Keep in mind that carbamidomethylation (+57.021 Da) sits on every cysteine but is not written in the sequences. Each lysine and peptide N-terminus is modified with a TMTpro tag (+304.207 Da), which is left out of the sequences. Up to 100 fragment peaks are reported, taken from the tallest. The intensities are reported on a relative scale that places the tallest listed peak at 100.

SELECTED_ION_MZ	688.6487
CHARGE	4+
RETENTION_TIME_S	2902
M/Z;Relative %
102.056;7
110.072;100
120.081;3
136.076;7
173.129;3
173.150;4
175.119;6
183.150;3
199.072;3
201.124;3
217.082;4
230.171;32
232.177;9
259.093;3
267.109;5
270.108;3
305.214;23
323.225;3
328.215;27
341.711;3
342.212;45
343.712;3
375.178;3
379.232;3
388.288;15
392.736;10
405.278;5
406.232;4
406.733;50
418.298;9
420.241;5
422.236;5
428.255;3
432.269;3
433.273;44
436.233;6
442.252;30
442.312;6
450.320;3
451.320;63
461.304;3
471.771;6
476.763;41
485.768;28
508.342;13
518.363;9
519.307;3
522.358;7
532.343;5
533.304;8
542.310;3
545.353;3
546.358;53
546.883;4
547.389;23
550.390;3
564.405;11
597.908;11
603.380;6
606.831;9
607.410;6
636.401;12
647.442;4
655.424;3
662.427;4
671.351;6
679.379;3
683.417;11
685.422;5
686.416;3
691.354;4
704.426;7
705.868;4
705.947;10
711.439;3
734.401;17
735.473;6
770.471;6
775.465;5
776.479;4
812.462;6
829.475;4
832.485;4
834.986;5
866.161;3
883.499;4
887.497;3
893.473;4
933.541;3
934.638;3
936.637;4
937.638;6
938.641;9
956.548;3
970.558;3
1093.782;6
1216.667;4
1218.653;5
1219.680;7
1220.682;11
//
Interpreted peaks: 451.320: y1 +K, 442.312: y2++ +K, 547.389: y4++ +PL, 597.908: y5++ +T, 662.427: y6++ +E, 705.947: y7++ +S, 770.471: y8++ +E, 834.986: y9++ +E, 970.558: y12++ +ASL, 433.273: b1 +Q, 546.358: b2 +I, 683.417: b3 +H, 342.212: b3++, 812.462: b4 +E, 406.733: b4++, 883.499: b5 +A, 442.252: b5++, 485.768: b6++ +S, 542.310: b7++ +L, 606.831: b8++ +E, 671.351: b9++ +E, 476.763: b6-H2O++, 533.304: b7-H2O++, 705.868: b10-H2O++, 405.278: a1, 518.363: a2, 655.424: a3, 173.129: internal SL-CO, 199.072: internal ES-H2O, 201.124: internal SL, 217.082: internal ES, 259.093: internal EE, 267.109: internal HE, 102.056: Imm-E, 110.072: Imm-H, 305.214: tag ion
Top candidate: QIHEASLEESETPLKK (confidence 0.99)
Modifications: only the fixed ones
Elemental formula: C103[13C]21H206N24[15N]6O38
Mass error: +0.8 ppm
Share of listed intensity explained: 62%
Backbone bonds with an ion: 14 of 15
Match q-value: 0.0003
Order not shown by the fragments: P13-L14

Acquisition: Organism: Arabidopsis thaliana. Experimental condition: material: seedlings; medium: MS solid medium. Digestion of the proteins employed trypsin. The instrument in this experiment was Q Exactive HF; ions were fragmented by HCD.